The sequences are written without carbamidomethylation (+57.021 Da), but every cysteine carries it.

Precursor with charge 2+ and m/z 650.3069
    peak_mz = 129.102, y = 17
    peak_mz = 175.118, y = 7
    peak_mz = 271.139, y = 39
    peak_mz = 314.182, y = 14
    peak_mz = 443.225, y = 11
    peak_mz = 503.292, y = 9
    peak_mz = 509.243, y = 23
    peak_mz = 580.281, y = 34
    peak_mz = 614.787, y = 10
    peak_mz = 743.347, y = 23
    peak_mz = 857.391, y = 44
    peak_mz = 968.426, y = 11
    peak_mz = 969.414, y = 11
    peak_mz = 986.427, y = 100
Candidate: AK[GG]ENYAGNYR [0.99]
PTMs: a diglycine remnant of ubiquitin on K2
Molecular formula: C55H82N18O19
Calculated monoisotopic mass: 1298.6004 Da
Mass error: -0.9 ppm
Matched intensity: 82%
Source protein: Myosin-binding protein C, slow-type (Mybpc1, A0A571BEN1)
Residues: 119-128
Observed mass: 1298.599 Da
Ion assignments: 175.118 is y1, 314.182 is b2, 443.225 is b3, 509.243 is y4, 580.281 is y5, 614.787 is y9^2, 743.347 is y6, 857.391 is y7, 968.426 is y8-H2O, 969.414 is y8-NH3, 986.427 is y8

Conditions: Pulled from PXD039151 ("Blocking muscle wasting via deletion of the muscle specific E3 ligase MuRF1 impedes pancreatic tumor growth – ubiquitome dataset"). The sample analysed here came from Mus musculus. Sample details: material: tibialis anterior muscle (pooled); extract: diGly (K-ε-GG) ubiquitin remnant peptide enrichment. Enzymatic digestion was performed using trypsin. MS instrument: Orbitrap Fusion Lumos | fragmentation: HCD.